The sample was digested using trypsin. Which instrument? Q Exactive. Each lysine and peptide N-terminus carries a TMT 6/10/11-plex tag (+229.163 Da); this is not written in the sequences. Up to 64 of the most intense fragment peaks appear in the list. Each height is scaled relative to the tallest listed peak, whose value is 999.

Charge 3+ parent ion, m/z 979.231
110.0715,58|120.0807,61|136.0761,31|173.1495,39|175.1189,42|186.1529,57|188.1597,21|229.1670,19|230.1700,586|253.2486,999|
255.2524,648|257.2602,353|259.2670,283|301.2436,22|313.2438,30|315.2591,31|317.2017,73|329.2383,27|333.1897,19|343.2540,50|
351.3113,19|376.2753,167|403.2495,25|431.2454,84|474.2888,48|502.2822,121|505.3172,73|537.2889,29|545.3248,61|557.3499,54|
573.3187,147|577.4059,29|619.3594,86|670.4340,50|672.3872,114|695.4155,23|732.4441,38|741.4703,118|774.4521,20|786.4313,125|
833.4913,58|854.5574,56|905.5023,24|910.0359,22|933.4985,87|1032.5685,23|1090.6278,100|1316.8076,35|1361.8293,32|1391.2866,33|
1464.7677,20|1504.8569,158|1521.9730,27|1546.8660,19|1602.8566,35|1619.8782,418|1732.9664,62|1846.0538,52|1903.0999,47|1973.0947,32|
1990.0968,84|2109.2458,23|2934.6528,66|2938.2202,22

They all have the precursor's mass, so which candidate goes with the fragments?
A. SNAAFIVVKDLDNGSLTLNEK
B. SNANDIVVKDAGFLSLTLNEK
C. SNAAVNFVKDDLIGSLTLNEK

Best fit: C
b and y ions that find a matching peak: 13 for A, 10 for B and 21 for C.

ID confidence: 99%
Fragment ions:
376.2753,y1
505.3172,y2
619.3594,y3
732.4441,y4
833.4913,y5
1090.6278,y8
1316.8076,y10
317.2017,b1
431.2454,b2
502.2822,b3
573.3187,b4
672.3872,b5
786.4313,b6
933.4985,b7
1032.5685,b8
695.4155,b9++
1504.8569,b10
1619.8782,b11
1732.9664,b12
1846.0538,b13
1990.0968,b15
1602.8566,b11-NH3
403.2495,a2
474.2888,a3
545.3248,a4
905.5023,a7
120.0807,imm. F
230.1700,tag ion